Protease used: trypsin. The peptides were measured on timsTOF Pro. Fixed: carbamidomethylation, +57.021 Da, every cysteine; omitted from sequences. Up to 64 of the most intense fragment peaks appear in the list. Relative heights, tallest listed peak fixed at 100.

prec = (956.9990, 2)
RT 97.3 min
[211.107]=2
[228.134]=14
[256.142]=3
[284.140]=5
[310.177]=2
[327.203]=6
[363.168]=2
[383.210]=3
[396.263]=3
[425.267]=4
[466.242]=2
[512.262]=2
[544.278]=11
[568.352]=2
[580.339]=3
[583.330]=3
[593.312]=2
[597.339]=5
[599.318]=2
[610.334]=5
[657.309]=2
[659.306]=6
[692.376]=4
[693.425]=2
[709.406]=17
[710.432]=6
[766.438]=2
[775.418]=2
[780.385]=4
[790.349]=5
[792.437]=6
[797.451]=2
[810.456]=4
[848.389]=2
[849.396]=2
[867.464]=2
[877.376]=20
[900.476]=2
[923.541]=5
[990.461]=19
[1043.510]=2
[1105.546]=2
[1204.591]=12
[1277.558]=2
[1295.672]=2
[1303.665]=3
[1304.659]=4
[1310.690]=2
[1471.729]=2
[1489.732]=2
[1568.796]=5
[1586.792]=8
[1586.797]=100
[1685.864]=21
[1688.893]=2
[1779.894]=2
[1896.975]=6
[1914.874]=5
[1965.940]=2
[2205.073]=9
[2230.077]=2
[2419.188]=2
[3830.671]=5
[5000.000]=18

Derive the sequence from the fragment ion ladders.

Given a precursor m/z of 956.9990 and a charge of 2+, the neutral mass equals 1911.983 Da.

y series (read from the C-terminus; start 19.018, water plus a proton):
y2 310.177: +291.159 = possibly K + Y
y4 544.278: +234.101 = possibly A + Y, or F + S, or H + P
y5 659.306: +115.028 = D
y6 790.349: +131.043 = M
y7 877.376: +87.027 = S
y8 990.461: +113.085 = L/I
y10 1204.591: +214.130 = possibly L/I + T
y11 1303.665: +99.074 = V
y12 1489.732: +186.067 = W
y13 1586.792: +97.060 = P
y14 1685.864: +99.072 = V
Intact peptide (MH+) less the final y ion: 227.13 = possibly A + R, or L/I + N, or Q + V

From the N-terminus, the b series, with one proton (1.007) as its origin:
b2 228.134: +227.127 = possibly A + R, or L/I + N, or Q + V
b3 327.203: +99.069 = V
b5 610.334: +283.131 = possibly P + W
b6 709.406: +99.072 = V
b7 810.456: +101.050 = T
b8 923.541: +113.085 = L/I

That gives [227.127]VPWVTLLSMD[234.101][291.159]; these steps do not settle the rest. I and L are not distinguished.

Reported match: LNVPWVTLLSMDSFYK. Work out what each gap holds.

LN accounts for the 227.127 gap (calc. 227.127).
SF accounts for the 234.101 gap (calc. 234.100).
YK accounts for the 291.159 gap (calc. 291.158).
Total: 1911.980 Da calculated, 1911.983 Da from the precursor.

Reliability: 99%
Ion assignments: {"y14": 1685.864, "y7": 877.376, "y8": 990.461, "b6": 709.406, "b2": 228.134, "y10": 1204.591, "y4": 544.278, "y13": 1586.792, "y5": 659.306, "b7-H2O": 792.437, "b3": 327.203, "b5": 610.334, "y6": 790.349, "int(PWVTL)": 597.339, "y13-H2O": 1568.796, "int(PW)": 284.140, "b8": 923.541, "y11 13C": 1304.659, "b6-NH3": 692.376, "b7": 810.456, "int(VPW)": 383.210, "y11": 1303.665, "y2": 310.177, "y12-H2O": 1471.729, "y12": 1489.732, "b5-NH3": 593.312, "b2-NH3": 211.107}